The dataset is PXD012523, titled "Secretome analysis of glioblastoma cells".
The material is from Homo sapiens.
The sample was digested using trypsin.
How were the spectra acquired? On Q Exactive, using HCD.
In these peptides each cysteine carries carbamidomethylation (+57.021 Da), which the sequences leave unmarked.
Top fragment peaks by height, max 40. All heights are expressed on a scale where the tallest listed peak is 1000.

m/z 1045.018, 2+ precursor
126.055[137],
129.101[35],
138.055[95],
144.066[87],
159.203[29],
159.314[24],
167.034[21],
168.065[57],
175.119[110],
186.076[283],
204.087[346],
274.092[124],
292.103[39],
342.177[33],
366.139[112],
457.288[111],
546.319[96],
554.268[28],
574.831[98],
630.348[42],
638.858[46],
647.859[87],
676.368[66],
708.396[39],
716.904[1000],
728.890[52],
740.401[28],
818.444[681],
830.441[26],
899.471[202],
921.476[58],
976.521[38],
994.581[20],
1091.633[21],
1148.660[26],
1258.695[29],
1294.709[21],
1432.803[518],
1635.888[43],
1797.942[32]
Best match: GVQGPPGPT(+656.23)GKPGKR (0.90)
Molecular formula: C87H145N23O36 | Theoretical neutral mass: 2088.0223 Da | Explained intensity: 83% | Backbone bonds with an ion: 6 of 14 | Organism: Homo sapiens | Precursor neutral mass: 2088.021 Da | Residues whose order the peaks leave open: G1-V2, P6-K11, P12-K14
Marked peaks:
- a2, 129.101
- oxonium HexNAc fragment, 138.055
- oxonium HexNAc fragment, 144.066
- oxonium HexNAc-2H2O, 168.065
- y1, 175.119
- oxonium HexNAc-H2O, 186.076
- oxonium HexNAc, 204.087
- oxonium NeuAc-H2O, 274.092
- oxonium NeuAc, 292.103
- b4, 342.177
- oxonium HexHexNAc, 366.139
- y4, 457.288
- y11 2+, 546.319
- y12 2+, 574.831
- y13-NH3 2+, 630.348
- y13 2+, 638.858
- Y0 2+, 716.904
- Y1 2+, 818.444
- b11, 976.521
- y10, 994.581
- y11, 1091.633
- y12, 1148.660
- b14, 1258.695
- Y0, 1432.803
- Y1, 1635.888